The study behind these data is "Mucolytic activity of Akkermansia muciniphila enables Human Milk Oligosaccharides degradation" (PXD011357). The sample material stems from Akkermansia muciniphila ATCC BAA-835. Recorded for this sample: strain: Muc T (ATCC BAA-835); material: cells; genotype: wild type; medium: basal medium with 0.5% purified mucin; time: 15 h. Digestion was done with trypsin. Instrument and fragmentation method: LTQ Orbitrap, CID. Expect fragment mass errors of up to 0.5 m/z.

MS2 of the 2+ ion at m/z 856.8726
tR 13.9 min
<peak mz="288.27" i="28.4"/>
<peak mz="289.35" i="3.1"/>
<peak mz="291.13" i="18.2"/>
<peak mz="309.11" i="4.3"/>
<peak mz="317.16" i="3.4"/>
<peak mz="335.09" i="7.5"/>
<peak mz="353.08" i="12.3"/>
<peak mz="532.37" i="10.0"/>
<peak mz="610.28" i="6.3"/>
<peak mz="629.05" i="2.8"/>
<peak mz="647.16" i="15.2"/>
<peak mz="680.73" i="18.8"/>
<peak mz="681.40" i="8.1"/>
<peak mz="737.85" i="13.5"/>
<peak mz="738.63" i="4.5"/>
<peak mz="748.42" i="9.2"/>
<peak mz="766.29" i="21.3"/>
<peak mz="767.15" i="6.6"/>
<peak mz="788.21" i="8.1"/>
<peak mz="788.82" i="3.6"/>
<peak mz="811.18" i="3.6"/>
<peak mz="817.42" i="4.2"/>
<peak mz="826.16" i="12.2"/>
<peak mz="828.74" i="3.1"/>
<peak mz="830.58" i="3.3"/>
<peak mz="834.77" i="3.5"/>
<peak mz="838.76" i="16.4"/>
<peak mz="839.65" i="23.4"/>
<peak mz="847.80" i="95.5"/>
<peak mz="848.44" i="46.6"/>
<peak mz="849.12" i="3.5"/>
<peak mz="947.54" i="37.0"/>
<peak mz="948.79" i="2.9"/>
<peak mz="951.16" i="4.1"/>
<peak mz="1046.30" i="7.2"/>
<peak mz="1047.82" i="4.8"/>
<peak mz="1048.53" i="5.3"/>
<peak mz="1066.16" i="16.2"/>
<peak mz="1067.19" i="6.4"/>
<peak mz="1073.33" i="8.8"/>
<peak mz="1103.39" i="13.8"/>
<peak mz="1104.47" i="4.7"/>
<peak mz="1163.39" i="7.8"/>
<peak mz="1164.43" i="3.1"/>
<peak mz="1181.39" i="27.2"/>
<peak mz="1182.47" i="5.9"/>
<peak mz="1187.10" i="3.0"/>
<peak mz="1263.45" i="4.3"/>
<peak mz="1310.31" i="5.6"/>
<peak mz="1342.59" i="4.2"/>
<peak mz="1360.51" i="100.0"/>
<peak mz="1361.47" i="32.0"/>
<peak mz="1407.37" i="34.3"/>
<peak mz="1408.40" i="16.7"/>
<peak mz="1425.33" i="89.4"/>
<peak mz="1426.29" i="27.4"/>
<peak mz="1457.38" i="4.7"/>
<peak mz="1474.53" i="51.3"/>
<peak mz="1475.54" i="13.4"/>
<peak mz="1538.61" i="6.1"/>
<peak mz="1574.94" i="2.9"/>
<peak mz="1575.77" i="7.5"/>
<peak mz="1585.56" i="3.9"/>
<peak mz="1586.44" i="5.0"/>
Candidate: HTNPC[+57.0215]GVGQDDEDLR (99%)
Calculated mass: 1711.7220 Da | Precursor mass error: +5.0 ppm | Share of listed intensity explained: 78% | Bonds covered: 13 of 14 | Protein match: Bifunctional purine biosynthesis protein PurH (purH, B2URE6) | Order not fixed by the main ion series: G8-Q9
Peak identities: 288.27 -> y2, 335.09 -> b3-H2O, 353.08 -> b3, 532.37 -> y4, 610.28 -> b5, 647.16 -> y5, 680.73 -> y12²⁺, 737.85 -> y13²⁺, 748.42 -> b7-H2O, 766.29 -> b7, 767.15 -> b7 isotope, 788.21 -> y14²⁺, 847.80 -> prec-H2O²⁺, 947.54 -> y8, 951.16 -> b9, 1046.30 -> y9, 1048.53 -> b10-H2O, 1066.16 -> b10, 1067.19 -> b10 isotope, 1103.39 -> y10, 1104.47 -> y10 isotope, 1163.39 -> b11-H2O, 1181.39 -> b11, 1182.47 -> b11 isotope, 1263.45 -> y11, 1310.31 -> b12, 1342.59 -> y12-H2O, 1360.51 -> y12, 1361.47 -> y12 isotope, 1407.37 -> b13-H2O, 1425.33 -> b13, 1426.29 -> b13 isotope, 1457.38 -> y13-NH3, 1474.53 -> y13, 1475.54 -> y13 isotope, 1538.61 -> b14, 1575.77 -> y14